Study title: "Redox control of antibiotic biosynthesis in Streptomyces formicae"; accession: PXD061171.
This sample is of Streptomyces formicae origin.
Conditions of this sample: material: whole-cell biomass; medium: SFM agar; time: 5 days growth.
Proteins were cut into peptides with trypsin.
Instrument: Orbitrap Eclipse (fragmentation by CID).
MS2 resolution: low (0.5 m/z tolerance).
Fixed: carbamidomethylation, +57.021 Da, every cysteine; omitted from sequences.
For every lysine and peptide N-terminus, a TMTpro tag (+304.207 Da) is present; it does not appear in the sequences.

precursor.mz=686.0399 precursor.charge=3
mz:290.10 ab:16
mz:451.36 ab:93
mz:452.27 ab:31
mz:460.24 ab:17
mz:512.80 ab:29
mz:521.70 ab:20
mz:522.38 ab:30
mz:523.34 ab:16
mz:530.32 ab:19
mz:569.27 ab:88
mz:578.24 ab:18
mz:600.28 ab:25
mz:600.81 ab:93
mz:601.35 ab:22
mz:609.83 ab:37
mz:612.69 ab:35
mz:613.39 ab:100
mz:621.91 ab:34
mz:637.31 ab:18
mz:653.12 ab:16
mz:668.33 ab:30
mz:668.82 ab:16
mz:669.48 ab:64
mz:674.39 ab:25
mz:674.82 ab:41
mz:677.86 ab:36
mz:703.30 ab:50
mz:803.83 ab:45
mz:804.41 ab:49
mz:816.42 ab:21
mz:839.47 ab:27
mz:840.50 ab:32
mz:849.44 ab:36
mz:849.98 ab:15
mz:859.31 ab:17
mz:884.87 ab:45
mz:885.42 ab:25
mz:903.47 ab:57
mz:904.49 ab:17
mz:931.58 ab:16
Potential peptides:
- AAQELIDTASDDAK (very likely, 90%)
PTMs: only the fixed ones | Monoisotopic mass: 2055.0981 Da | Precursor mass error: -0.1 ppm | Bonds covered: 5 of 13 | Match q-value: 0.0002 | Protein match: DNA polymerase III delta prime subunit (KY5_4368, A0A291QCZ8) | Protein positions: 255-268 | Species: Streptomyces formicae | Observed mass: 2055.098 Da | Stretches of unproven order: A1-A9
Ion assignments: y1+ at 451.36, b13++ at 803.83, b9++ at 609.83, y1+ 13C at 452.27, y2+ at 522.38, y5+ at 839.47, b9-H2O++ at 600.28, y3+ at 637.31, b10++ at 653.12